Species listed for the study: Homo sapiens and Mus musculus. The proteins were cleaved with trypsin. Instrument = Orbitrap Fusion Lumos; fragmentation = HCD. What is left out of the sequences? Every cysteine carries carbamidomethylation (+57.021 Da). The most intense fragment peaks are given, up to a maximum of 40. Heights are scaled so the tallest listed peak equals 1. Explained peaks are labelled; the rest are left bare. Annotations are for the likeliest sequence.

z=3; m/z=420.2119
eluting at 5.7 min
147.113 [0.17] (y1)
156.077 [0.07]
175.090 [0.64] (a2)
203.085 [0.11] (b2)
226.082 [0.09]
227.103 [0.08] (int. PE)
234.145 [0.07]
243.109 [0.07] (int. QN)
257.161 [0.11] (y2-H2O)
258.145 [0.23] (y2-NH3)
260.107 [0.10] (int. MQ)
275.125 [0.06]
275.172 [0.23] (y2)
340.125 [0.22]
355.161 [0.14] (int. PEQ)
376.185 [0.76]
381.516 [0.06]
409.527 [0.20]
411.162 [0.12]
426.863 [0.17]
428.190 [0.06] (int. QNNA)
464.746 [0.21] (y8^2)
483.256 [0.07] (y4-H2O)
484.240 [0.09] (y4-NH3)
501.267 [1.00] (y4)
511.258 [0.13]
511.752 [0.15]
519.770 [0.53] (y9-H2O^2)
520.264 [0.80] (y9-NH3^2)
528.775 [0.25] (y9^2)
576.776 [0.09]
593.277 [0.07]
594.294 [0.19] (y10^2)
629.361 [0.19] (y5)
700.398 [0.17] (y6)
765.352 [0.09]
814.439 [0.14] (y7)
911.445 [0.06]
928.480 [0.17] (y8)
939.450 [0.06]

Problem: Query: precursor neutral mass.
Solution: 1257.614 Da; that is (m/z − 1.00728) times 3.

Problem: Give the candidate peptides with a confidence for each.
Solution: AMQNNAKPEQK
ID confidence: 0.99

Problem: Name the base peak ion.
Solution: For m/z 501.267, the assignment is y4: the last 4 residues (PEQK), charge 1+.

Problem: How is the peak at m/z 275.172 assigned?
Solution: m/z 275.172 is labelled y2, which refers to the last 2 residues (QK), charge 1+.